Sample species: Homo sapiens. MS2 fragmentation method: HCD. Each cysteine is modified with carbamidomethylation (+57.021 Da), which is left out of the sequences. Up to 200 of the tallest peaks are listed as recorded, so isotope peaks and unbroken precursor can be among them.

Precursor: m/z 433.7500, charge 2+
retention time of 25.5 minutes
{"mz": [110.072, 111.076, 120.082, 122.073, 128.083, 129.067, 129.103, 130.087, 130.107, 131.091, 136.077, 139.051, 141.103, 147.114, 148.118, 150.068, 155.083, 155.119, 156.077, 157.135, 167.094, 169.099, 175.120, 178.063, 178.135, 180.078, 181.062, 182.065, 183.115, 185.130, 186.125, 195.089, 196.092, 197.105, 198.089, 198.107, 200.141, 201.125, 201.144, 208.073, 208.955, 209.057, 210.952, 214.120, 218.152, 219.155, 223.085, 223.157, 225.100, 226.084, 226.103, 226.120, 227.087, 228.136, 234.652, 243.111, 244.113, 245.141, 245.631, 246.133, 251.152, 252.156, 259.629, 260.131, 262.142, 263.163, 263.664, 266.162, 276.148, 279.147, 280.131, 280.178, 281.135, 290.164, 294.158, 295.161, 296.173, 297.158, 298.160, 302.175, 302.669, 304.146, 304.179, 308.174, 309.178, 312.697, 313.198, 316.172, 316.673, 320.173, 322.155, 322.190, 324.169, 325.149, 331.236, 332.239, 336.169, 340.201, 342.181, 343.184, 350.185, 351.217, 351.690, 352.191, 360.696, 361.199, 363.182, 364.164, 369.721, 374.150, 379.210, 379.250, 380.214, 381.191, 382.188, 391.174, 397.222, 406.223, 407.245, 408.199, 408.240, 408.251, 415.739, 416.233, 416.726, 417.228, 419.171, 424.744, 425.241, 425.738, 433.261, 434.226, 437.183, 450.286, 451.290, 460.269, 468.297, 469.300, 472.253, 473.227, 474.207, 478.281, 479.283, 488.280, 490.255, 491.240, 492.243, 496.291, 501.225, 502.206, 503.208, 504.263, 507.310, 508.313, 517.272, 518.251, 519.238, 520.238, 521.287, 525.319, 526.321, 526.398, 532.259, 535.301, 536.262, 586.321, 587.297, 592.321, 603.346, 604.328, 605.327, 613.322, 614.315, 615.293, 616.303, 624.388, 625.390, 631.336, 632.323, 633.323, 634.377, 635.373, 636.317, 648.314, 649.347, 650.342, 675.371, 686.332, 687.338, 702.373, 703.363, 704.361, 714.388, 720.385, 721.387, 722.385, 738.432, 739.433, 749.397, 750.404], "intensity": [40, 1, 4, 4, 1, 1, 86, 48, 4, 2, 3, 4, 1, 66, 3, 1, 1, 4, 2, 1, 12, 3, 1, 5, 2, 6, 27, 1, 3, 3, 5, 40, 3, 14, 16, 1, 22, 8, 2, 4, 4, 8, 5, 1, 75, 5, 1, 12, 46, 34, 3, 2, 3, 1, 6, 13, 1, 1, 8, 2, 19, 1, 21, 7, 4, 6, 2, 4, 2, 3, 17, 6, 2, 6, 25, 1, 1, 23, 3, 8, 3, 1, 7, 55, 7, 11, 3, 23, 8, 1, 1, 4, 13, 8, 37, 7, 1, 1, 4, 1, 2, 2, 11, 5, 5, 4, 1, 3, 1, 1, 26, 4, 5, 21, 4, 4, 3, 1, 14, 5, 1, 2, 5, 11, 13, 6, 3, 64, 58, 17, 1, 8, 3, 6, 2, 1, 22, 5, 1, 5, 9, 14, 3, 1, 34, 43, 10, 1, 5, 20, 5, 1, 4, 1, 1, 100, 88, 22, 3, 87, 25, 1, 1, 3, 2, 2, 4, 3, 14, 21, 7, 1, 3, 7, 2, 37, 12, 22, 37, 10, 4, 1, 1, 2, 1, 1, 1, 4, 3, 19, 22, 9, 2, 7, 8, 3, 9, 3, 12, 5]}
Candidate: QNVGHIAK
P(correct): 0.99
Formula: C37H63N13O11
Monoisotopic mass: 865.4770 Da
Error: +9.7 ppm
Share of listed intensity explained: 72%
Organism: Homo sapiens
Measured neutral mass: 865.485 Da
Residues whose order the peaks leave open: none
Fragment assignments: 147.11 = y1+ +K, 218.15 = y2+ +A, 331.24 = y3+ +I, 468.30 = y4+ +H, 234.65 = y4++, 525.32 = y5+ +G, 263.16 = y5++, 624.39 = y6+ +V, 312.70 = y6++, 738.43 = y7+ +N, 369.72 = y7++, 243.11 = b2+ +QN, 342.18 = b3+ +V, 536.26 = b5+ +GH, 649.35 = b6+ +I, 720.39 = b7+ +A, 360.70 = b7++, 129.10 = y1-H2O+, 130.09 = y1-NH3+, 200.14 = y2-H2O+, 201.13 = y2-NH3+, 450.29 = y4-H2O+, 225.10 = b2-H2O+, 226.08 = b2-NH3+, 324.17 = b3-H2O+, 381.19 = b4-H2O+, 518.25 = b5-H2O+, 519.24 = b5-NH3+, 259.63 = b5-H2O++, 631.34 = b6-H2O+, 632.32 = b6-NH3+, 316.17 = b6-H2O++, 702.37 = b7-H2O+, 703.36 = b7-NH3+, 351.69 = b7-H2O++, 424.74 = precursor-H2O++, 157.14 = IA-CO internal, 167.09 = GH-CO internal, 185.13 = IA internal, 186.13 = NV-CO internal, 195.09 = GH internal, 214.12 = NV internal, 223.16 = HI-CO internal, 251.15 = HI internal, 294.16 = VGH internal, 308.17 = GHI internal, 322.19 = HIA internal, 379.21 = GHIA internal, 407.25 = VGHI internal, 408.20 = NVGH internal, 110.07 = immonium H, 111.08 = immonium H M+1, 130.11 = y1-H2O+ M+1, 131.09 = y1-NH3+ M+1, 148.12 = y1+ M+1, 196.09 = GH internal M+1, 201.14 = y2-H2O+ M+1, 219.16 = y2+ M+1, 226.10 = b2-H2O+ M+1, 227.09 = b2-NH3+ M+1, 244.11 = b2+ M+1, 252.16 = HI internal M+1, 260.13 = b5-H2O++ M+1, 263.66 = y5++ M+1, 295.16 = VGH internal M+1, 309.18 = GHI internal M+1, 313.20 = y6++ M+1, 316.67 = b6-H2O++ M+1, 332.24 = y3+ M+1, 343.18 = b3+ M+1, 352.19 = b7-H2O++ M+1, 361.20 = b7++ M+1, 380.21 = GHIA internal M+1, 408.25 = VGHI internal M+1, 425.24 = precursor-H2O++ M+1, 451.29 = y4-H2O+ M+1, 469.30 = y4+ M+1, 520.24 = b5-NH3+ M+1, 526.32 = y5+ M+1, 625.39 = y6+ M+1, 633.32 = b6-NH3+ M+1, 704.36 = b7-NH3+ M+1, 739.43 = y7+ M+1